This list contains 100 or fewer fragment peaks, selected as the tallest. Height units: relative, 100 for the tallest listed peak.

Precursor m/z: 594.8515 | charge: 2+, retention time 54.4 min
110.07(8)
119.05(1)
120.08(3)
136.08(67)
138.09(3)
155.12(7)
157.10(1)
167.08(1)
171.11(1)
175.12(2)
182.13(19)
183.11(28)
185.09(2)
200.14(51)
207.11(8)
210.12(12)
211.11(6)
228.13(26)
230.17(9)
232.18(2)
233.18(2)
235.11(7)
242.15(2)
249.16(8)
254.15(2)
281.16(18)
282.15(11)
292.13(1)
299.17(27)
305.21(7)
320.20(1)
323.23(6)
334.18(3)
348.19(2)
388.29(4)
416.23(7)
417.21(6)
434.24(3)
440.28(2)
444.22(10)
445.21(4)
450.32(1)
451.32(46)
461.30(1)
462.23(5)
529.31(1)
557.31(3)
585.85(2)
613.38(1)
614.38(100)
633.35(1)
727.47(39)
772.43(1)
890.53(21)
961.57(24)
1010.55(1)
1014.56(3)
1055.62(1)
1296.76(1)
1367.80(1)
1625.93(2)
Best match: QVAYIYK(tmtpro)
Probability: 99%
Also possible: none
Chemical formula: C51[13C]7H90N10[15N]2O14
Calculated monoisotopic mass: 1187.6875 Da
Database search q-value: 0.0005
Species: Rattus norvegicus
Fragment matches:
y1 451.32
y2 614.38
y3 727.47
y4 890.53
y5 961.57
b2 228.13
b3 299.17
b4 462.23
b2-H2O 210.12
b2-NH3 211.11
b3-H2O 281.16
b3-NH3 282.15
b4-H2O 444.22
b4-NH3 445.21
b5-H2O 557.31
a2 200.14
a4 434.24
precursor-H2O++ 585.85
VA internal 171.11
AY-CO internal 207.11
AY internal 235.11
VAY internal 334.18
AYI internal 348.19
immonium Y 136.08
cleaved tag 305.21

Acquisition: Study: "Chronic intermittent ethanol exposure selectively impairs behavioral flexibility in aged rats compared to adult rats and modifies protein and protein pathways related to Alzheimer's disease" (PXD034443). The sample was prepared from Rattus norvegicus. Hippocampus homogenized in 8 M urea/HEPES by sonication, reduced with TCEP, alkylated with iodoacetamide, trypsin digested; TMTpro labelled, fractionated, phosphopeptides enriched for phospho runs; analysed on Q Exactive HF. Sample details: material: hippocampus; time: young adult (8 weeks old at start); tmt mix: ethanol gavage and water gavage rats; fraction: 1. Digestion of the proteins employed trypsin. Source instrument: Q Exactive HF.